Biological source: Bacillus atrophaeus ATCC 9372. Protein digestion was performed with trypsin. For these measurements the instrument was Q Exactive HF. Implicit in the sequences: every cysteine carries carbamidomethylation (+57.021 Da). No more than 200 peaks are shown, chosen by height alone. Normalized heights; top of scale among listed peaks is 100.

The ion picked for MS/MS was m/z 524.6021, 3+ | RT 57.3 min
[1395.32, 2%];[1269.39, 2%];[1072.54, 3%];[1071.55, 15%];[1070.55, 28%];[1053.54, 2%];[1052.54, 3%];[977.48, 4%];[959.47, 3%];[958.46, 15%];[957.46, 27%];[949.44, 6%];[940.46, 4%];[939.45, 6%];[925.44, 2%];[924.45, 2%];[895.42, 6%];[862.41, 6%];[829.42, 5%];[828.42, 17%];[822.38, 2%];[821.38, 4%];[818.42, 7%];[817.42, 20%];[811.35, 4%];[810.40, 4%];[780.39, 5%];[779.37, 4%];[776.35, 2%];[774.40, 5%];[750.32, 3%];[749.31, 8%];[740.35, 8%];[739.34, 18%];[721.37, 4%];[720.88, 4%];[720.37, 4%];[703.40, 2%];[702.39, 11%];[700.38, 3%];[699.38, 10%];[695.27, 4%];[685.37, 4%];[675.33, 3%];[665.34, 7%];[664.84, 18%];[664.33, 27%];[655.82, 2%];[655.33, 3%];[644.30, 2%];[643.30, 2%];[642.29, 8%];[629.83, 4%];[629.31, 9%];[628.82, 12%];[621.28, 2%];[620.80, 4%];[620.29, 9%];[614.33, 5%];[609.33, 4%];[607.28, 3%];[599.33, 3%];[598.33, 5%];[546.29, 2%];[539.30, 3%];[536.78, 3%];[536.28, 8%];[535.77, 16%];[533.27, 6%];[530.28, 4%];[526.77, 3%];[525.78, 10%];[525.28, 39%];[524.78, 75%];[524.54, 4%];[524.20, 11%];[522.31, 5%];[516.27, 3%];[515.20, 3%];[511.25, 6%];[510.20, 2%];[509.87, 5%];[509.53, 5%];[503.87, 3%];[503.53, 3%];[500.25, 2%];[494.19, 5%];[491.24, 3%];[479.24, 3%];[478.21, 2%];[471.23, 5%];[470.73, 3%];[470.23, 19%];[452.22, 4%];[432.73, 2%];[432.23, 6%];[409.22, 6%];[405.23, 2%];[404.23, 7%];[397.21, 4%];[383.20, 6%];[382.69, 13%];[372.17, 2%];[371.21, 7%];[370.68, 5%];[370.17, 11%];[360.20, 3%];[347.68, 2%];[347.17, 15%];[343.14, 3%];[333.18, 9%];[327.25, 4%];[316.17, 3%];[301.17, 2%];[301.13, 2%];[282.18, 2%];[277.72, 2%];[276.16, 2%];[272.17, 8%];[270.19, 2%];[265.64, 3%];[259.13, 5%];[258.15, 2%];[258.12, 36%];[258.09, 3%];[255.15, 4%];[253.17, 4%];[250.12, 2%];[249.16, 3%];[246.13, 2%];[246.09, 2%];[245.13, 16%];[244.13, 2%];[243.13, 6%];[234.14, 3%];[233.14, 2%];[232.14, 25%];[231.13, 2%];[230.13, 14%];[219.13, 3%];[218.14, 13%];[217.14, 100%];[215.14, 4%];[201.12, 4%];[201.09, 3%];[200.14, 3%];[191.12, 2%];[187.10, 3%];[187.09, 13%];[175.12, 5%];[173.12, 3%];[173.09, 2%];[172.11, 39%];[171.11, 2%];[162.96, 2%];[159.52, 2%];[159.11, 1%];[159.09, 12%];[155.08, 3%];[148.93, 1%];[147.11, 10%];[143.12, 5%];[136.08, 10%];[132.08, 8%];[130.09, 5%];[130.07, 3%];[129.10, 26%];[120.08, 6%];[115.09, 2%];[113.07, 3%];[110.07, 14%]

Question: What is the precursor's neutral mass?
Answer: Neutral mass = 3 × (m/z − 1.00728) = 1570.784 Da.

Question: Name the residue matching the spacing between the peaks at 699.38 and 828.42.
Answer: The difference is 129.04, which corresponds to glutamate (E), residue mass 129.04.

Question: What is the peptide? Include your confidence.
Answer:
1. MIAWLEETKHGEK, very strong, 99%

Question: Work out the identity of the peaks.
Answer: 110.07 imm. H, 129.10 y1-H2O, 130.07 y2-NH3++, 130.09 y1-NH3, 147.11 y1, 159.09 imm. W, 215.14 int(LE-CO), 217.14 a2, 218.14 a2 M+1, 230.13 int(AW-CO), 243.13 int(LE), 244.13 int(LE) M+1, 245.13 b2, 246.13 b2 M+1, 258.12 int(AW), 259.13 int(AW) M+1, 316.17 b3, 333.18 y3, 371.21 int(IAW), 452.22 y4-H2O, 470.23 y4, 470.73 y8-NH3++, 471.23 y4 M+1, 479.24 y8++, 500.25 int(AWLE), 526.77 y9-H2O++, 535.77 y9++, 536.28 y9++ M+1, 536.78 y9++ M+2, 598.33 y5, 599.33 y5 M+1, 628.82 y10++, 655.33 y11-H2O++, 655.82 y11-NH3++, 664.33 y11++, 664.84 y11++ M+1, 665.34 y11++ M+2, 699.38 y6, 700.38 y6 M+1, 720.88 y12++, 810.40 y7-H2O, 828.42 y7, 829.42 y7 M+1, 939.45 y8-H2O, 940.46 y8-H2O M+1, 957.46 y8, 958.46 y8 M+1, 959.47 y8 M+2, 1052.54 y9-H2O, 1053.54 y9-H2O M+1, 1070.55 y9, 1071.55 y9 M+1

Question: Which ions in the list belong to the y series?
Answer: y1, y3, y4, y5, y6, y7, y8, y9, y10, y11 and y12.

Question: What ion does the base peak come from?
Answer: What appears at m/z 217.14 is a2, namely the first 2 residues (MI), charge 1+, minus CO.

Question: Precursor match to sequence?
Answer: Expected m/z 524.6011; deviation +2.0 ppm.

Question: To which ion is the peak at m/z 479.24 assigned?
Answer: What appears at m/z 479.24 is y8++, namely the last 8 residues (EETKHGEK), charge 2+.